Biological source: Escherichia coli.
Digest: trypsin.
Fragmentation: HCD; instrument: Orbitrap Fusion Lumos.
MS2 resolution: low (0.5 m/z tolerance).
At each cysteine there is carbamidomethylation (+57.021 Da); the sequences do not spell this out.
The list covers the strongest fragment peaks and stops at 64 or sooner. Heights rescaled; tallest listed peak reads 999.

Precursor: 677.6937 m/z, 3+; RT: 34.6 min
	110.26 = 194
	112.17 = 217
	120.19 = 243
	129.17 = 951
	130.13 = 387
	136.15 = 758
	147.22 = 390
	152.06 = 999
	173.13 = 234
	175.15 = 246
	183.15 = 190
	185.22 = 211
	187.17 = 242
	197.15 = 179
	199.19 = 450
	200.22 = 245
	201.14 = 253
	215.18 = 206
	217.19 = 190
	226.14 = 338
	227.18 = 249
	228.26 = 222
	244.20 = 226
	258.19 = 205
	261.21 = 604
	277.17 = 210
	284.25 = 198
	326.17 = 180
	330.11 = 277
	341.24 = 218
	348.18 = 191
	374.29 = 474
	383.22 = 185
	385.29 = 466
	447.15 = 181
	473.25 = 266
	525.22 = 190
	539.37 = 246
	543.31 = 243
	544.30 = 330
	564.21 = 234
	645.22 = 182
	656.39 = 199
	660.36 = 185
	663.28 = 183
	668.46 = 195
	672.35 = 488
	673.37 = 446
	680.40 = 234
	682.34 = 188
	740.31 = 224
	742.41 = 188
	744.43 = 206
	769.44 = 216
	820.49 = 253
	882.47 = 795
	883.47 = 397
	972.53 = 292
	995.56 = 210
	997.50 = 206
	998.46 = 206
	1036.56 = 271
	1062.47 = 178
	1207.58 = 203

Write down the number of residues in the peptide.
Residues: 18.

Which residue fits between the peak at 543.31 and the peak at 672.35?
Observed 129.04, residue mass 129.04, matched to glutamate (E).

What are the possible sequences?
LTEKAEPLISEM(+15.99)EAVINK
How sure: 99%

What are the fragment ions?
129.17,y(1)-18
882.47,b(8)
261.21,y(2)
672.35,b(6)
374.29,y(3)
385.29,b(7)^2
673.37,y(6)
883.47,b(8) iso1
147.22,y(1)
544.30,y(5)
1036.56,y(9)
473.25,y(4)
820.49,y(7)
543.31,b(5)
187.17,a(2)
769.44,b(7)
995.56,b(9)
744.43,b(13)^2
215.18,b(2)
656.39,y(6)-17
525.22,b(5)-18
326.17,b(3)-18
197.15,b(2)-18

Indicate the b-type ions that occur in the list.
b2, b5, b6, b7, b8, b9 and b13.

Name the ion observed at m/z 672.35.
Ion: b(6). m/z: 672.35. Corresponds to the first 6 residues (LTEKAE), charge 1+.

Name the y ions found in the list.
y1, y2, y3, y4, y5, y6, y7 and y9.